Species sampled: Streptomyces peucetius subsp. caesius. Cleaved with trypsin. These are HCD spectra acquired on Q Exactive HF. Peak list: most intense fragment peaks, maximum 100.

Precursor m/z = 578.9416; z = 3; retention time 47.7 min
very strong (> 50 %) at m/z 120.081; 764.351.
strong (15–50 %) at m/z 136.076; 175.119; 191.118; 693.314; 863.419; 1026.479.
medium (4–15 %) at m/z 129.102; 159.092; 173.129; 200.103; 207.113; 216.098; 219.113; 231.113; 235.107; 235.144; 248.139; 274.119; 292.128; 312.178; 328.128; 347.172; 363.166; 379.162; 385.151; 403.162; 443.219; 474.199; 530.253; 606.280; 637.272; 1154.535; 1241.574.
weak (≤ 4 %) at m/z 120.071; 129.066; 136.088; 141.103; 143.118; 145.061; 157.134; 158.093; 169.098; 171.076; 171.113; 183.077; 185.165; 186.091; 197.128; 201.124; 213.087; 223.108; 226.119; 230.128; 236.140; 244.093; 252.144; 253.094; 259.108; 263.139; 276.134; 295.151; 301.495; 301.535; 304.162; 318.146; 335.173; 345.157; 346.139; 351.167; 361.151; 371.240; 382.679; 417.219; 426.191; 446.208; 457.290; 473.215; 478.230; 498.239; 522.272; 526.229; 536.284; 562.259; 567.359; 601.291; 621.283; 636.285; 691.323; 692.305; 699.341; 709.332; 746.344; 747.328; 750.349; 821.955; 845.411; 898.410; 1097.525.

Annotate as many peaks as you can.
175.119 y1 +R, 312.178 y2 +H, 443.219 y3 +M, 606.280 y4 +Y, 693.314 y5 +S, 764.351 y6 +A, 382.679 y6^2, 863.419 y7 +V, 1026.479 y8 +Y, 1097.525 y9 +A, 1154.535 y10 +G, 1241.574 y11 +S, 219.113 b2 +FA, 347.172 b3 +Q, 709.332 b7, 158.093 y1-NH3, 295.151 y2-NH3, 426.191 y3-NH3, 746.344 y6-H2O, 747.328 y6-NH3, 845.411 y7-H2O, 691.323 b7-H2O, 692.305 b7-NH3, 191.118 a2, 129.066 internal-GA, 143.118 internal-VA-CO, 145.061 internal-SG, 171.113 internal-VA, 200.103 internal-AQ, 207.113 internal-FS-CO, 216.098 internal-SGA, 235.107 internal-FS, 235.144 internal-YV-CO, 248.139 internal-QF-CO, 263.139 internal-YV, 274.119 internal-FSG-H2O, 276.134 internal-QF, 292.128 internal-FSG, 345.157 internal-QFS-H2O, 363.166 internal-QFS, 379.162 internal-SGAY, 120.081 imm. F, 136.076 imm. Y

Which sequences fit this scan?
- FAQFSGAYVASYMHR (prob. 99%)